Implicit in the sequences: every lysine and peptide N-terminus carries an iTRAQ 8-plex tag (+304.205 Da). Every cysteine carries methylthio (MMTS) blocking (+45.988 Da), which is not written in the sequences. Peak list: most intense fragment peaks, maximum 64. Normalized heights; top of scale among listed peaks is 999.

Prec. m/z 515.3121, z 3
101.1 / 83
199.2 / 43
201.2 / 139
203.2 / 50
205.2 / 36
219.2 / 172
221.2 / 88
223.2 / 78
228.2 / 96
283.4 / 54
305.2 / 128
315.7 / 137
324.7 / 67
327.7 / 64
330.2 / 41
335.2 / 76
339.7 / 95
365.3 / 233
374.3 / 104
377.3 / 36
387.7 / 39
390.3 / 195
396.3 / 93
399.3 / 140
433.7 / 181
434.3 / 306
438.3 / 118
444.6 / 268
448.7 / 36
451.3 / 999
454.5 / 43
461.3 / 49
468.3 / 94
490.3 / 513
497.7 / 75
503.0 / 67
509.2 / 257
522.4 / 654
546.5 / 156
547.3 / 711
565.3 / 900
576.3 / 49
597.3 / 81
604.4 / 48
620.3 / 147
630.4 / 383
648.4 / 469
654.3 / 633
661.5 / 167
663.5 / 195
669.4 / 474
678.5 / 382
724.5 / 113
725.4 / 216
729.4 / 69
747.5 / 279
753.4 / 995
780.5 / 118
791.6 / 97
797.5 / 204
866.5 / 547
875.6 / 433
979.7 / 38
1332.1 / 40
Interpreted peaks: y1 +K = 451.3, y2 +A = 522.4, y3 +F = 669.4, y3^2+ = 335.2, y4 +Q = 797.5, y4^2+ = 399.3, y5^2+ +V = 448.7, b1 +E = 434.3, b3 +IT = 648.4, b3^2+ = 324.7, b4 +V = 747.5, b4^2+ = 374.3, b5 +Q = 875.6, b5^2+ = 438.3, y4-17 = 780.5, y6-18^2+ = 490.3, b3-18 = 630.4, b4-18 = 729.4, b4-18^2+ = 365.3, b6-18^2+ = 503.0, a3 = 620.3, b2 or b7^2+ = 547.3
Assignment: EITVQFAK [confident, 99%]
Modified residues: only the fixed ones; Mass error: -5.6 ppm; Backbone bonds with an ion: 6 of 7; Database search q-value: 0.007

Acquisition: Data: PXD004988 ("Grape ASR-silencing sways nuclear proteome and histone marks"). Organism of origin: Vitis vinifera. Conditions of this sample: strain: 41B embryogenic cell line; material: nuclei of embryogenic suspension cells; medium: half-strength MS medium with glycerol, maltose and naphthoxyacetic acid; extract: NaCl fraction (nucleosolic proteins); itraq mix: wild type (4 channels) and VvMSA-RNAi (4 channels). Enzymatic digestion was performed using trypsin. Recorded on LTQ Orbitrap Velos. Expect fragment mass errors of up to 0.5 m/z.